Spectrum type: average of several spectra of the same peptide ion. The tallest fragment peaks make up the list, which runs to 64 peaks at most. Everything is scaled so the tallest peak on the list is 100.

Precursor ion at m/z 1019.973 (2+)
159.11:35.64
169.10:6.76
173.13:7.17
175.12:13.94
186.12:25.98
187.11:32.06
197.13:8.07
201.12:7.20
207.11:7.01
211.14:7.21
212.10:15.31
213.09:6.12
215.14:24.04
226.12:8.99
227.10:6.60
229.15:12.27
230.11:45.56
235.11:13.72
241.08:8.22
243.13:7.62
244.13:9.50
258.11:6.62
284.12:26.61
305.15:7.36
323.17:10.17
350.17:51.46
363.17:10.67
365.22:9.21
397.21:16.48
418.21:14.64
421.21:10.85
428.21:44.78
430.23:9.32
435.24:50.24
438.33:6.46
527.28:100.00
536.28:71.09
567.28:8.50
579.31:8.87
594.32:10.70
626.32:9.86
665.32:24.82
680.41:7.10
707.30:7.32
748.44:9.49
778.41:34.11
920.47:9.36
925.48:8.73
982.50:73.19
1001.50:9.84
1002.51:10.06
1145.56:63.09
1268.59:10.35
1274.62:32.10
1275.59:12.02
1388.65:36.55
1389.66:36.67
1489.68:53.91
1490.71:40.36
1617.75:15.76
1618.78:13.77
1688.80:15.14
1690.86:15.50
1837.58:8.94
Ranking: {"SVYAQTN[Deamidated]EYGFLETPYR": 0.98}
Molecular formula: C93H131N21O31 | Calculated monoisotopic mass: 2037.9320 Da | Bond coverage: 14 of 16 | Protein match: DNA-directed RNA polymerase subunit beta (rpoB, P0A8V2) | Residues: 576-592 | Order not fixed by the main ion series: S1-V2, P15-Y16
What each peak is:
| m/z | ion |
|---|---|
| 982.50 | y8 |
| 536.28 | y4 |
| 1145.56 | y9 |
| 350.17 | b3 |
| 435.24 | y3 |
| 230.11 | internal QT |
| 1490.71 | y12 |
| 1389.66 | y11 |
| 159.11 | a2 |
| 778.41 | y6 |
| 1274.62 | y10 |
| 187.11 | b2 |
| 665.32 | y5 |
| 215.14 | internal LE-CO |
| 212.10 | internal QT-H2O |
| 418.21 | y3-NH3 |
| 175.12 | y1 |
| 1618.78 | y13 |
| 235.11 | internal YA |
| 421.21 | b4 |
| 363.17 | internal YAQ |
| 925.48 | y7 |
| 243.13 | internal LE |
| 207.11 | internal YA-CO |
| 169.10 | b2-H2O |

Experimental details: The sample comes from Escherichia coli. The method of fragmentation was HCD.